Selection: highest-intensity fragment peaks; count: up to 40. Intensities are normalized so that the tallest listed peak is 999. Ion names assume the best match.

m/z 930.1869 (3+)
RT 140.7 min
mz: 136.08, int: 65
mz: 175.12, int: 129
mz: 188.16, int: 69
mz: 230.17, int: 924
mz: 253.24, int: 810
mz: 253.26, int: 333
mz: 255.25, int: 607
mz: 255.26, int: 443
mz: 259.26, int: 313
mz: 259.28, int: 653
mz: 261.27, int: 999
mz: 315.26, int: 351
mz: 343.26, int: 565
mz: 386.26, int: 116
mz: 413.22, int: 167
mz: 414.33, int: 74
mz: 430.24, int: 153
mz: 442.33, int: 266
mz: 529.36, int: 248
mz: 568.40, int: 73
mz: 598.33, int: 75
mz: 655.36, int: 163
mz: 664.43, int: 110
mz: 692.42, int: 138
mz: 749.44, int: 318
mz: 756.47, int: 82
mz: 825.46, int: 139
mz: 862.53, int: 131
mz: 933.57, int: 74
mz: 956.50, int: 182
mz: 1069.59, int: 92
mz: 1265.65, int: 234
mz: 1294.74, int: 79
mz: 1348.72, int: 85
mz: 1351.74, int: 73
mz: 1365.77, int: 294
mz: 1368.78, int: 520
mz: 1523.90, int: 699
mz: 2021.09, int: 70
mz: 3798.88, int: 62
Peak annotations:
- 175.12: y1 +R
- 430.24: y4 +PAS
- 598.33: y6 +PA
- 655.36: y7 +G
- 825.46: y9 +GI
- 956.50: y10 +M
- 1069.59: y11 +I
- 1523.90: y13 +PK(+229.16)
- 343.26: b1 +(+229.16)-L
- 442.33: b2 +V
- 529.36: b3 +S
- 692.42: b4 +Y
- 749.44: b5 +G
- 862.53: b6 +I
- 933.57: b7 +A
- 1265.65: b10 +GC(+57.02)D
- 413.22: y4-17
- 315.26: a1
- 414.33: a2
- 664.43: a4
- 568.40: internal-PK(+229.16)I
- 756.47: internal-PK(+229.16)IMG
- 136.08: Imm-Y
- 230.17: whole tag
Rank 1: (+229.16)-LVSYGIAGC(+57.02)DPK(+229.16)IMGIGPAPASR
Chance of being right: 99%
Other contenders: none
Modifications: a TMT 6/10/11-plex tag on the N-terminus, carbamidomethylation on C9 and a TMT 6/10/11-plex tag on K12; Monoisotopic mass: 2787.5181 Da; Mass error: +7.4 ppm; Explained intensity: 50%; Bond coverage: 15 of 22; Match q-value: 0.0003; Observed mass: 2787.539 Da; Order not shown by the fragments: G8-D10, P11-K12, G15-I16, P18-A19, P20-S22

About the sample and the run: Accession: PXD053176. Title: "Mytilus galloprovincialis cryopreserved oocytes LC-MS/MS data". Biological source: Mytilus galloprovincialis. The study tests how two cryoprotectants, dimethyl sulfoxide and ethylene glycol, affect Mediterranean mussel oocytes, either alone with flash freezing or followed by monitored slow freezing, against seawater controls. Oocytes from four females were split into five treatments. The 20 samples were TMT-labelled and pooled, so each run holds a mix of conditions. Experimental condition: material: oocytes; multiplexed conditions: seawater control, DMSO 1.5 M, ethylene glycol 1.5 M, each cryoprotectant with flash freezing or monitored slow freezing; fraction: 8. The sample was digested using trypsin. Instrument used: LTQ Orbitrap Elite.